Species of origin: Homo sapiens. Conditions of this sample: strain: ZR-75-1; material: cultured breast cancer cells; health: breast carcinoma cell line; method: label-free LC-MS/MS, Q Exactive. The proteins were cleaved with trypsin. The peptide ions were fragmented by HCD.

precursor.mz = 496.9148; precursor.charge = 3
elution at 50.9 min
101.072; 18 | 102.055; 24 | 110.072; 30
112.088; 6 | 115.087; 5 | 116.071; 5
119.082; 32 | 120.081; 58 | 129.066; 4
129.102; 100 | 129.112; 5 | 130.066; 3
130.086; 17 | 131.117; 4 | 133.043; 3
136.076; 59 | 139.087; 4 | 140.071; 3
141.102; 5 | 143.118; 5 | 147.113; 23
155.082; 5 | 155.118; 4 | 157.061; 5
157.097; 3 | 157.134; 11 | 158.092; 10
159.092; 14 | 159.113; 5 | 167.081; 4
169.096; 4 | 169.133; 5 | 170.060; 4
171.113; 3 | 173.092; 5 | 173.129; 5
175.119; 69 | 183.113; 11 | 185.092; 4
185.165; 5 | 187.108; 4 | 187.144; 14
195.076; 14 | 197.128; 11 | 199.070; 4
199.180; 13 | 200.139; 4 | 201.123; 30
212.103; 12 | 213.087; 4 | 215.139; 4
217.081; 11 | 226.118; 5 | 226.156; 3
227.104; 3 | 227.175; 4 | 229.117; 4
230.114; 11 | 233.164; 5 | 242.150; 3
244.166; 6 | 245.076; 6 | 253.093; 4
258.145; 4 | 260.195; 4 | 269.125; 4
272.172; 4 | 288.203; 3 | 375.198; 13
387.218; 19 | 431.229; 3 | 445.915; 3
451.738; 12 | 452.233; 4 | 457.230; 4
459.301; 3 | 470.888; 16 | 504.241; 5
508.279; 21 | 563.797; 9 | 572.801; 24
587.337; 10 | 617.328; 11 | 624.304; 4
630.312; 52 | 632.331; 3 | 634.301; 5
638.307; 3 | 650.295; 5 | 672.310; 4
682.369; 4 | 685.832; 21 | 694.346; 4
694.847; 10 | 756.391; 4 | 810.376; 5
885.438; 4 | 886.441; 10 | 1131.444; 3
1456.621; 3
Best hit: TQDELERLEAER
Estimated confidence: confident
Molecular formula: C60H101N19O25
Calculated monoisotopic mass: 1487.7216 Da
Explained intensity: 32%
Cleavages seen: 10 of 11
From protein: Protein WWC2 (WWC2, Q6AWC2)
Residues: 367-378
Observed mass: 1487.723 Da
Order not fixed by the main ion series: A10-E11
Peak identities:
175.119 → y1
375.198 → y3
504.241 → y4
617.328 → y5
387.218 → y6++
451.738 → y7++
508.279 → y8++
572.801 → y9++
630.312 → y10++
694.346 → y11++
230.114 → b2
158.092 → y1-NH3
885.438 → y7-NH3
563.797 → y9-H2O++
685.832 → y11-NH3++
212.103 → b2-H2O
213.087 → b2-NH3
101.072 → immonium Q
102.055 → immonium E
112.088 → immonium R-NH3
129.112 → immonium R